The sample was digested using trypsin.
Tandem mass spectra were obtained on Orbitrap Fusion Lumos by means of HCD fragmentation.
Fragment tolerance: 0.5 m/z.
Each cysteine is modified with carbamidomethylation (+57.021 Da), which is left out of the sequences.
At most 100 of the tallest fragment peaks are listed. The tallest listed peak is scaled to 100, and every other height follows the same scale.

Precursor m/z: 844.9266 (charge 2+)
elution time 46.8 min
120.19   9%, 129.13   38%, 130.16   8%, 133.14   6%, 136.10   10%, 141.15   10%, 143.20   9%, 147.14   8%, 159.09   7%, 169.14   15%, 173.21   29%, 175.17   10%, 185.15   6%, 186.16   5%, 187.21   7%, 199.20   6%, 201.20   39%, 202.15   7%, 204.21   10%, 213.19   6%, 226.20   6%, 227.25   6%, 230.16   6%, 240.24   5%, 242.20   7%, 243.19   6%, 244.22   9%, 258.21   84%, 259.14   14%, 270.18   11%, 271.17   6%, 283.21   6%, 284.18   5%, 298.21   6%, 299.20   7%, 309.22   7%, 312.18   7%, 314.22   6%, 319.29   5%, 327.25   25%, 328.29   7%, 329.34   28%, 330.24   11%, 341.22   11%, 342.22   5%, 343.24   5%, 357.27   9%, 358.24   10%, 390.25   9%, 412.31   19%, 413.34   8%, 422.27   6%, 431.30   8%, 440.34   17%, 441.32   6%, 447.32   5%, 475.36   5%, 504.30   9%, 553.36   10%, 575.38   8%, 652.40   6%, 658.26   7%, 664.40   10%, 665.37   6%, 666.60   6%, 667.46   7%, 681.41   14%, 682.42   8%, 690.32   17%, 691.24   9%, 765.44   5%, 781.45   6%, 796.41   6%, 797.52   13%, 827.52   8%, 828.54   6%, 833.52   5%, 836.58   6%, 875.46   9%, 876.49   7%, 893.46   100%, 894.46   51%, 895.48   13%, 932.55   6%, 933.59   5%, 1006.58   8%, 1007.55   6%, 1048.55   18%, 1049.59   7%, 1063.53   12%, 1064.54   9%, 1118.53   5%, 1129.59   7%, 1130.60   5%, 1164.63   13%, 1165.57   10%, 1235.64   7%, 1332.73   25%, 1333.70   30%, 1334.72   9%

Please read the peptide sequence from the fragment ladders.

The precursor ion at m/z 844.9266 carries charge 2+, so its neutral mass is 1687.839 Da.

y series, C-terminal residue first, counted from water plus a proton (19.018):
y1 147.14: +128.12 = K/Q
y2 204.21: +57.07 = G
y3 319.29: +115.08 = D
y4 390.25: +70.96 = A
y5 553.36: +163.11 = Y
y6 681.41: +128.05 = K/Q
y7 796.41: +115.00 = D
y8 893.46: +97.05 = P
y9 1006.58: +113.12 = L/I
y10 1063.53: +56.95 = G
y11 1164.63: +101.10 = T
y12 1235.64: +71.01 = A
y13 1332.73: +97.09 = P
Delta (MH+ - last y): 356.12 = a gap (residues unknown)

Start at 1.007 (a proton) and follow the b series from the N-terminus:
b2 201.20: +200.19 = a gap (could be A + E, or L/I + S, or T + V, in either order)
b3 258.21: +57.01 = G
b4 357.27: +99.06 = V

Combined: <gap 200.19>GVPATGLPD(K/Q)YADG(K/Q). These steps give only the mass of each gap. Any L could be I.

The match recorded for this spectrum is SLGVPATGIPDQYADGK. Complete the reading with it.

SL weighs 200.116, for the gap of 200.19.
The peptide's calculated mass is 1687.842 Da.

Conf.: 99%
Peak labels: 147.14 [y(1) +K]; 204.21 [y(2) +G]; 319.29 [y(3) +D]; 390.25 [y(4) +A]; 553.36 [y(5) +Y]; 681.41 [y(6) +Q]; 796.41 [y(7) +D]; 893.46 [y(8) +P]; 1006.58 [y(9) +I]; 1063.53 [y(10) +G]; 1164.63 [y(11) +T]; 1235.64 [y(12) +A]; 1332.73 [y(13) +P]; 201.20 [b(2) +SL]; 258.21 [b(3) +G]; 357.27 [b(4) +V]; 129.13 [y(1)-H2O]; 187.21 [y(2)-NH3]; 664.40 [y(6)-NH3]; 875.46 [y(8)-H2O]; 240.24 [b(3)-H2O]; 173.21 [a(2)]; 230.16 [a(3)]; 329.34 [a(4)]; 136.10 [imm Y]; 682.42 [y(6) iso1]; 894.46 [y(8) iso1]; 1007.55 [y(9) iso1]; 1064.54 [y(10) iso1]; 1165.57 [y(11) iso1]